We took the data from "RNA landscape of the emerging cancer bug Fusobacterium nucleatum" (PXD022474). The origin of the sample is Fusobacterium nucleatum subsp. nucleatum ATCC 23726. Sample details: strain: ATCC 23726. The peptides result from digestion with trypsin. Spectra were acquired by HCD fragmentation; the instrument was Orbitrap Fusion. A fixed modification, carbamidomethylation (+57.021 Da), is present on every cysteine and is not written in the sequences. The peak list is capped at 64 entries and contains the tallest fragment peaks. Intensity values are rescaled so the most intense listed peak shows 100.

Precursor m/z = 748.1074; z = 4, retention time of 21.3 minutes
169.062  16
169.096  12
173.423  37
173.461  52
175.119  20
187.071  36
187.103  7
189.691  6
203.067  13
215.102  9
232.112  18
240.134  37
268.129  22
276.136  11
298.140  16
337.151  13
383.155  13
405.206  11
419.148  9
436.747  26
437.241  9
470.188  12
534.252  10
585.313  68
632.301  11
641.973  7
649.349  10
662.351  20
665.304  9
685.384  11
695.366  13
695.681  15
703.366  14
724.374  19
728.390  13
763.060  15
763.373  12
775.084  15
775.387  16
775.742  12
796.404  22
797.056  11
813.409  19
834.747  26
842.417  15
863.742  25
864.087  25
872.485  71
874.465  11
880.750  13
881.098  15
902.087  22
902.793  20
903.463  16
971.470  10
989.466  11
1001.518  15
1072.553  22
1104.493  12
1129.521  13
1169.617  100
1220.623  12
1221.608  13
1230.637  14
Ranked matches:
1. EGVDSN(deam)TDSPIRM(ox)DSAKPAEPLKETER (0.75)
2. EGVDSNTDSPIR(cit)M(ox)DSAKPAEPLKETER (0.05)
Same sequence; the site is what is uncertain.
Neutral mass: 2988.400 Da
Ions assigned (top candidate):
175.12,y1
405.21,y3
534.25,y4
662.35,y5
872.49,y7
436.75,y7^2
1001.52,y8
1072.55,y9
1169.62,y10
585.31,y10^2
649.35,y11^2
728.39,y13^2
695.37,y18^3
724.37,y19^3
796.40,y21^3
834.75,y22^3
863.74,y23^3
902.09,y24^3
187.07,b2
169.06,b2-18
268.13,b3-18
383.16,b4-18
470.19,b5-18
169.10,PA internal
203.07,DS internal
215.10,VD internal
298.14,PAE internal